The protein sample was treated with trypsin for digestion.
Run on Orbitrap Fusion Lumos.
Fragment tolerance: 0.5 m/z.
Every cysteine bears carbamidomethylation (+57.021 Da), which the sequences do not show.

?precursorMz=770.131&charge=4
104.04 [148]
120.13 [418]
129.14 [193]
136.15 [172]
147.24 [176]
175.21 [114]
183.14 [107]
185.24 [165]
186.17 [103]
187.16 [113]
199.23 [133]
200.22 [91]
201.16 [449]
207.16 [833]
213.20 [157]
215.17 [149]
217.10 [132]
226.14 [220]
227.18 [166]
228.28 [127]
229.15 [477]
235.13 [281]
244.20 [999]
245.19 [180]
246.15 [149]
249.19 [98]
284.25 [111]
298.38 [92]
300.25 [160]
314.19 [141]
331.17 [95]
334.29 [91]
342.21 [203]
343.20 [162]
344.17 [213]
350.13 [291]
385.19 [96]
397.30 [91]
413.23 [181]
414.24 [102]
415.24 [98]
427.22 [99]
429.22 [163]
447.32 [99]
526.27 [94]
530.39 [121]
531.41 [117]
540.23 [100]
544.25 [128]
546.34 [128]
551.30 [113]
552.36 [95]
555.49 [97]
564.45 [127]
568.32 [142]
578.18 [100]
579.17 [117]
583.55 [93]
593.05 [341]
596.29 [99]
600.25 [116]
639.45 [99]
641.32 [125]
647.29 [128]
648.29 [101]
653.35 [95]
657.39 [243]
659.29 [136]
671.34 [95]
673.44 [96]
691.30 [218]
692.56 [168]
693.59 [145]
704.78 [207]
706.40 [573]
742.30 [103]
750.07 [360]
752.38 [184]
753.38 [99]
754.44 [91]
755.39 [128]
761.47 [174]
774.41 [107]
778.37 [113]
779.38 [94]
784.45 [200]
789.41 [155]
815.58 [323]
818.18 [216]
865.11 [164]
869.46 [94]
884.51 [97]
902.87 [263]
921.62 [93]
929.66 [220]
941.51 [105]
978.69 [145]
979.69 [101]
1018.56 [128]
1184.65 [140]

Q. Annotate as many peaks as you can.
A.
y1	147.24
y2	244.20
y5	551.30
y7	789.41
y11	1184.65
y11^2	593.05
y14^2	750.07
y15^2	815.58
y16^2	865.11
y17^2	929.66
b2	235.13
b3	350.13
b5	578.18
b6	691.30
b7	778.37
y1-H2O	129.14
y2-H2O	226.14
y4-NH3	397.30
y8-H2O	884.51
b2-H2O	217.10
b4-H2O	429.22
a2	207.16
immonium M	104.04
immonium F	120.13

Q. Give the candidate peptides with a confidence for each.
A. SFDPMISETLVEVMNAEGPQLHTHAVPK
Estimated probability: 99%

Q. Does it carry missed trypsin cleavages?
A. There are none.